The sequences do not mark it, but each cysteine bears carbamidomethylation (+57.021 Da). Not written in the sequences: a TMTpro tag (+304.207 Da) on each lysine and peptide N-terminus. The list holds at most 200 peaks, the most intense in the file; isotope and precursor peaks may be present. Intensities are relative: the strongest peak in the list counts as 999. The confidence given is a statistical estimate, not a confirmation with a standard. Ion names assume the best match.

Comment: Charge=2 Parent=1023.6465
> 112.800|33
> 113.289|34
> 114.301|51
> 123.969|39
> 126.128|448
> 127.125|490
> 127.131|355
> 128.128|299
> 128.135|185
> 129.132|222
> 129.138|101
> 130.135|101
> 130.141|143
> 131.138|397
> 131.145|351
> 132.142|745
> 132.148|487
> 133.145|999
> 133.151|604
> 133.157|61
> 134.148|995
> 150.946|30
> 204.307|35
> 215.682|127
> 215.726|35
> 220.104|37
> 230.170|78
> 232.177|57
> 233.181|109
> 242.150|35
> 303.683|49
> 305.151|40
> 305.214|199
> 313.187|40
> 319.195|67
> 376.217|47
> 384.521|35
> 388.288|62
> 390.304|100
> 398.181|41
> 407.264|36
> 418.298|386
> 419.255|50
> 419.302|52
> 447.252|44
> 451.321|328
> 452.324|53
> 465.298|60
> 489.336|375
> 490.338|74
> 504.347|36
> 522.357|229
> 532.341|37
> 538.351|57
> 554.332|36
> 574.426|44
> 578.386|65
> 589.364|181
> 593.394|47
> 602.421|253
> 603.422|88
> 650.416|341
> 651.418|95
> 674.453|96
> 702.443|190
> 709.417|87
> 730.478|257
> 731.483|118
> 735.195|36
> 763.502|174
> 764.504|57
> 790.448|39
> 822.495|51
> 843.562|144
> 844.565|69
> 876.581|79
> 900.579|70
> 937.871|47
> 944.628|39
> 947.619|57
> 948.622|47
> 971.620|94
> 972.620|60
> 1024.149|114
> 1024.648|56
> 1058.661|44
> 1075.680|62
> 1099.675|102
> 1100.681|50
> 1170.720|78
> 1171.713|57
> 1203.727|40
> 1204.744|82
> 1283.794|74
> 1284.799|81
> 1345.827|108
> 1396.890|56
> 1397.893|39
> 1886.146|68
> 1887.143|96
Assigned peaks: y1 (451.32), y2 (522.36), y3 (593.39), y4 (650.42), y5 (763.50), y6 (876.58), y7 (947.62), y8 (1075.68), y8²⁺ (538.35), y10 (1203.73), b1 (418.30), b2 (489.34), b3 (602.42), b4 (730.48), b5 (843.56), b6 (900.58), b7 (971.62), b8 (1099.68), b9 (1170.72), b10 (1283.79), b11 (1396.89), y2-H2O (504.35), y8-NH3 (1058.66), a1 (390.30), a3 (574.43), int IQ (242.15), int AIQ (313.19), intact tag (305.21), reporter (126.13), reporter (127.13), reporter (127.13), reporter (128.13), reporter (128.14), reporter (129.13), reporter (129.14), reporter (130.14), reporter (130.14), reporter (131.14), reporter (131.15), reporter (132.14), reporter (132.15), reporter (133.15), reporter (133.15), reporter (133.16), reporter (134.15), b1+i (419.30), y1+i (452.32), b2+i (490.34), b3+i (603.42), y4+i (651.42), b4+i (731.48), y5+i (764.50), b5+i (844.57), y7+i (948.62), b7+i (972.62), b8+i (1100.68), b10+i (1284.80), b11+i (1397.89)
Candidate sequences:
1) LAIQLGAQALLGAAK	0.99
Formula: C81[13C]14H166N20[15N]4O24
Intensity explained: 81%
Backbone bonds with an ion: 14 of 14
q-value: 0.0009
Protein: Pyrroline-5-carboxylate reductase 2 (PYCR2, Q96C36)
Residues: 201-215
Precursor neutral mass: 2045.278 Da
Residues whose order the peaks leave open: none

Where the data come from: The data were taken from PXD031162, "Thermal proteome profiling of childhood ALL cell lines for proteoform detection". In terms of species, the sample is from Homo sapiens. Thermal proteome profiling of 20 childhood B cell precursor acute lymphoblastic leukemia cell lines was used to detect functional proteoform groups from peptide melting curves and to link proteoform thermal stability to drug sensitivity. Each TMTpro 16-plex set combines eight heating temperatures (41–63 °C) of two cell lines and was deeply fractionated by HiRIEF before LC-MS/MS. Proteins were cut into peptides with trypsin. Mass spectrometer: Q Exactive HF. Fragmentation method: HCD.